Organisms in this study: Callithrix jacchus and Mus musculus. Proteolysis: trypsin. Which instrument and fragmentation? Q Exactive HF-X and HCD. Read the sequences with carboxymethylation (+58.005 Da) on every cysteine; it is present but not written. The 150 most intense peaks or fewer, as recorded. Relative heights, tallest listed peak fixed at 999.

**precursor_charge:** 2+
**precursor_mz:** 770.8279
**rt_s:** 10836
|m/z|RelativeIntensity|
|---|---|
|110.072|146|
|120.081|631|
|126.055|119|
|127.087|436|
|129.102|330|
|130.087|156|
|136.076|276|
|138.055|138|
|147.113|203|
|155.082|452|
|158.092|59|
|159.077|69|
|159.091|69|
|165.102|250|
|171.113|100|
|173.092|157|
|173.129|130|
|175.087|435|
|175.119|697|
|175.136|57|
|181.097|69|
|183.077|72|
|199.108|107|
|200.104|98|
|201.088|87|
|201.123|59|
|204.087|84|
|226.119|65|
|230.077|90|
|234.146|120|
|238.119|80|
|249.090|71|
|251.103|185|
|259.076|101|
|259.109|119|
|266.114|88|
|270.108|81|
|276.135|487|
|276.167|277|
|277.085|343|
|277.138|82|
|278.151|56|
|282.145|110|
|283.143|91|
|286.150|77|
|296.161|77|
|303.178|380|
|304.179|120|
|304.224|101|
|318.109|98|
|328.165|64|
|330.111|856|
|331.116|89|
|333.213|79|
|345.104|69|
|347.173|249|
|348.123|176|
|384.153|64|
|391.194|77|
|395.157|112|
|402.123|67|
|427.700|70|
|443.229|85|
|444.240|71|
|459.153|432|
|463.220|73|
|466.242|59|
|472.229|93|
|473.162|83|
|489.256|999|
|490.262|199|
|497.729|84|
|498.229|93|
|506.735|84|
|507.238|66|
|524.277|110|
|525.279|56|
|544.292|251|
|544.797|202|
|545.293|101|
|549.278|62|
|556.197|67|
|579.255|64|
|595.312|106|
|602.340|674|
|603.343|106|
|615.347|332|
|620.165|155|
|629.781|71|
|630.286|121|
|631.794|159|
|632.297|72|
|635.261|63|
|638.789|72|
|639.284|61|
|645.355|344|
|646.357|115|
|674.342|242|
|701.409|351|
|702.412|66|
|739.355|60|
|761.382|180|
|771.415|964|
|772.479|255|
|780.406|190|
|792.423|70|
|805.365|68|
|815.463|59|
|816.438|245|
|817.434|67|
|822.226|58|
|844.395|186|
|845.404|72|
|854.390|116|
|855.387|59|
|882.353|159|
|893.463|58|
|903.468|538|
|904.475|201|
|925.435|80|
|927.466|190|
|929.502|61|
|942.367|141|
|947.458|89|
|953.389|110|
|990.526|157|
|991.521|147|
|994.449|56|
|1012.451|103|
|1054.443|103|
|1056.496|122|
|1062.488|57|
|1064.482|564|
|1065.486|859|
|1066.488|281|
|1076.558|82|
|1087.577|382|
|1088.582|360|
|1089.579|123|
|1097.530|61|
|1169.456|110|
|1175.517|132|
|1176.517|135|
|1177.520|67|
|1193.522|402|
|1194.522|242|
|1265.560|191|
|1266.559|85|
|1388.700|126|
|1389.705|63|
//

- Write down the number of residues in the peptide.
  A total of 12 residues.

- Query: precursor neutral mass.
  It is 1539.641 Da, since (m/z − 1.00728) × 2 gives that value.

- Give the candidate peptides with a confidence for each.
  - EAM(ox)ECSDVIWQR (confidence 99%)

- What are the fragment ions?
  489.256 (y(3)), 330.111 (b(3)-H2O), 175.119 (y(1)), 602.340 (y(4)), 1064.482 (y(8)), 903.468 (y(7)), 459.153 (b(4)-H2O), 1193.522 (y(9)), 303.178 (y(2)), 701.409 (y(5)), 816.438 (y(6)), 1194.522 (y(9) 13C), 904.475 (y(7) 13C), 490.262 (y(3) 13C), 348.123 (b(3)), 173.092 (a(2)), 620.165 (b(5)-H2O), 1176.517 (y(9)-H2O 13C), 1175.517 (y(9)-H2O), 304.179 (y(2) 13C), 603.343 (y(4) 13C), 472.229 (y(3)-NH3), 331.116 (b(3)-H2O 13C), 201.088 (b(2)), 443.229 (y(7)-H2O++), 286.150 (y(2)-NH3), 183.077 (b(2)-H2O), 159.091 (imm W), 817.434 (y(6) 13C), 1177.520 (y(9)-H2O 13C2), 702.412 (y(5) 13C), 158.092 (y(1)-NH3), 822.226 (b(7)-H2O)

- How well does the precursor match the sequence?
  Computed m/z 770.8240, giving +5.1 ppm error.